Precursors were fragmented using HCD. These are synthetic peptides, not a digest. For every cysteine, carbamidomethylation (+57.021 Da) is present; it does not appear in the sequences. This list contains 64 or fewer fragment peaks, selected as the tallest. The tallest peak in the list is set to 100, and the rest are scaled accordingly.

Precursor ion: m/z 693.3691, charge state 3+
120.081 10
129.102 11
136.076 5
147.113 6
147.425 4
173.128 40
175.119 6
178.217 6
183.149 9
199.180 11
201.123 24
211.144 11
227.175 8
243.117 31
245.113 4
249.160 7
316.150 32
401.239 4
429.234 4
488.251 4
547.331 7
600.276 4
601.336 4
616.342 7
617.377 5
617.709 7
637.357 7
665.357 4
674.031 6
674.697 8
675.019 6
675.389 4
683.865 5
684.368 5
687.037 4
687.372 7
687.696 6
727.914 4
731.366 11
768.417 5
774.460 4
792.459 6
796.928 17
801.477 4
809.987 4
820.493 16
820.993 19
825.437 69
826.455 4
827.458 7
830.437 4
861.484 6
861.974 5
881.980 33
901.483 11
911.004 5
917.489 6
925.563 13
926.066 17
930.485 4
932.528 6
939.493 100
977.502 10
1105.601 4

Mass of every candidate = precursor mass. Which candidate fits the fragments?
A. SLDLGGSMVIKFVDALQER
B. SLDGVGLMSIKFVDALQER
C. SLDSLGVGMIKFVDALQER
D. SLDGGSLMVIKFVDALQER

Option A, SLDLGGSMVIKFVDALQER. Count the b and y ions that match: 14 for A, 10 for B, 10 for C and 10 for D.

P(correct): 99%
Assigned peaks:
ion	m/z
F immonium	120.081
a(2)	173.128
y(1)	175.119
b(2)	201.123
b(3)	316.150
a(4)	401.239
b(4)	429.234
y(10)-NH3++	601.336
y(5)	616.342
precursor-H2O+++	687.372
precursor-NH3+++	687.696
y(6)	731.366
y(13)++	768.417
y(14)++	796.928
y(15)++	825.437
y(7)	830.437
y(16)++	881.980
y(17)-H2O++	930.485
y(17)++	939.493
y(8)	977.502
y(9)	1105.601